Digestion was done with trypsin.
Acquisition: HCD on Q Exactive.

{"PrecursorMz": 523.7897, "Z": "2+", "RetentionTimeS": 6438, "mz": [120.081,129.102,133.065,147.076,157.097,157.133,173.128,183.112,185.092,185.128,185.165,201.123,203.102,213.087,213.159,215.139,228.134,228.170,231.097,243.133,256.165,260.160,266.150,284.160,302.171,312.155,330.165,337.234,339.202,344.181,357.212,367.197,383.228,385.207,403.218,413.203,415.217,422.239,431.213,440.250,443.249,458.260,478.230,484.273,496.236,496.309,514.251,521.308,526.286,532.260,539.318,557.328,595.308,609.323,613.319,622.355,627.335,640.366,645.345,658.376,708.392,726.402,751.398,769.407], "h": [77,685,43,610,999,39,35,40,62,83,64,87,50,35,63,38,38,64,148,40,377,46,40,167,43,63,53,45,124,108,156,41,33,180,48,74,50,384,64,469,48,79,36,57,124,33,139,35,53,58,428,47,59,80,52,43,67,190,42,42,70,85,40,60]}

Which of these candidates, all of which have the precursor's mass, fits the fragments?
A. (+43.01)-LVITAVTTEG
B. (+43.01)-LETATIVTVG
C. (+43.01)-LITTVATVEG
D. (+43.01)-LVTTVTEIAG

D

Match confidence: 0.90
Assigned peaks:
mz,ion
157.097,b1
129.102,a1
147.076,y2
440.250,b4-H2O
539.318,b5-H2O
256.165,b2
640.366,b6-H2O
284.160,int. VTT-H2O
357.212,b3
231.097,int. TE
339.202,b3-H2O
344.181,int. TEI
201.123,int. VT
185.128,int. IA
458.260,b4
431.213,int. TVTE
228.170,a2
312.155,int. VTE-H2O
185.092,int. TT-H2O
769.407,b7-H2O
330.165,int. VTE
415.217,int. TEIA
203.102,int. TT
443.249,int. VTEI
403.218,int. TTVT
557.328,b5
260.160,y3
302.171,int. VTT
658.376,b6
183.112,int. VT-H2O
243.133,int. EI
157.133,int. IA-CO
215.139,int. EI-CO
173.128,int. VT-CO
213.087,int. TE-H2O